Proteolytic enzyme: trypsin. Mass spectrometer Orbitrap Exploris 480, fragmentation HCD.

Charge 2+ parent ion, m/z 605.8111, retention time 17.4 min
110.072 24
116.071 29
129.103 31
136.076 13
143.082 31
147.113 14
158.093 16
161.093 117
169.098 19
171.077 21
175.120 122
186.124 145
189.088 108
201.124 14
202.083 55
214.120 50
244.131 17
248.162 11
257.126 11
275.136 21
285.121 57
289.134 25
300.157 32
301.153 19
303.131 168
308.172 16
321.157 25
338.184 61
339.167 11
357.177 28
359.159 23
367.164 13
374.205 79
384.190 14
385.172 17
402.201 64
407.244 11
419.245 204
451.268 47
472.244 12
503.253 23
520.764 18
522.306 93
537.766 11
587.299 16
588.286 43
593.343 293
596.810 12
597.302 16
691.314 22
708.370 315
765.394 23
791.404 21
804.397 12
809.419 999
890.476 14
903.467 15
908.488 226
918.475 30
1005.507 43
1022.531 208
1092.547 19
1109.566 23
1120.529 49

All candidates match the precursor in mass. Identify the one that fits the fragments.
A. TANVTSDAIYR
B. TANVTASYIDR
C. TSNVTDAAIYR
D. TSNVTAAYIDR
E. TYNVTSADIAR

Final answer: C, TSNVTDAAIYR. Totals of matched b and y ions: 5 for A, 2 for B, 14 for C, 10 for D and 2 for E.

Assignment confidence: 0.99
What each peak is: 136.076 = Imm-Y, 143.082 = internal AA, 158.093 = y1-NH3, 161.093 = a2, 171.077 = b2-H2O, 175.120 = y1, 186.124 = internal NV-CO, 189.088 = b2, 201.124 = internal VT, 202.083 = internal SN, 214.120 = internal NV, 275.136 = a3, 285.121 = b3-H2O, 301.153 = internal SNV, 303.131 = b3, 321.157 = y2-NH3, 338.184 = y2, 359.159 = internal TDAA, 374.205 = a4, 384.190 = b4-H2O, 385.172 = b4-NH3, 402.201 = b4, 451.268 = y3, 503.253 = b5, 522.306 = y4, 593.343 = y5, 596.810 = prec-H2O^2, 597.302 = prec-NH3^2, 708.370 = y6, 791.404 = y7-H2O, 809.419 = y7, 890.476 = y8-H2O, 908.488 = y8, 1005.507 = y9-NH3, 1022.531 = y9, 1109.566 = y10